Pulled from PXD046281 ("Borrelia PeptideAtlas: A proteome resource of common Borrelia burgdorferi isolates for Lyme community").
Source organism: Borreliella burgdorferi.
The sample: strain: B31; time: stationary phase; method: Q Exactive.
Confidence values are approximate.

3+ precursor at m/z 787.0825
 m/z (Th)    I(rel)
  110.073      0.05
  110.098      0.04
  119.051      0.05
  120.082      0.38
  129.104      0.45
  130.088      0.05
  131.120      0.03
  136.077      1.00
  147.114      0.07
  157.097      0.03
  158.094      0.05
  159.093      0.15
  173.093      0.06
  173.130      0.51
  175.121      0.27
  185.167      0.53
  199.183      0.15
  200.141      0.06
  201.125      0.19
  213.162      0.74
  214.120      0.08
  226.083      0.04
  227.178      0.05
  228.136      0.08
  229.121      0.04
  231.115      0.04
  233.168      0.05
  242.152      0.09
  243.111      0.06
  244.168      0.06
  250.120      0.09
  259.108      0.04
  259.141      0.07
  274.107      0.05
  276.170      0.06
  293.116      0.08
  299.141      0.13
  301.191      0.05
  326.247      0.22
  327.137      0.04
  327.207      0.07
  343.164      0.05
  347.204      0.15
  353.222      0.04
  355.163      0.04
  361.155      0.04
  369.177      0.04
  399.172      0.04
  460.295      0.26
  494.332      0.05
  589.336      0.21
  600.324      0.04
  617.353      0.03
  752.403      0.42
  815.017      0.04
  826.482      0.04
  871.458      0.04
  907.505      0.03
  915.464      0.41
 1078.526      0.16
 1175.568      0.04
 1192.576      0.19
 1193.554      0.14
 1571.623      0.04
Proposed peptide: VLIVNLDSALQ(+0.98)NYYYELATR
Posterior probability: 25%
Next best: VLIVNLDSALQNYYYELATR selected as M+1 - 25%; VLIVN(+0.98)LDSALQNYYYELATR - 25%; VLIVNLDSALQN(+0.98)YYYELATR - 20%
Neutral mass: 2358.226 Da
What each peak is (first sequence): y(1) 175.121; y(2) 276.170; y(3) 347.204; y(4) 460.295; y(5) 589.336; y(6) 752.403; y(7) 915.464; y(8) 1078.526; y(9) 1192.576; b(2) 213.162; b(3) 326.247; y(1)-NH3 158.094; y(2)-NH3 259.141; a(2) 185.167; internal-AT 173.093; internal-LI-CO 199.183; internal-NL-CO 200.141; internal-LD-CO 201.125; internal-VN 214.120; internal-LI 227.178; internal-NL 228.136; internal-LD 229.121; internal-DSA 274.107; internal-YE 293.116; internal-YY-CO 299.141; internal-YY 327.137; internal-IVN 327.207; internal-NLD 343.164; immonium Y 136.077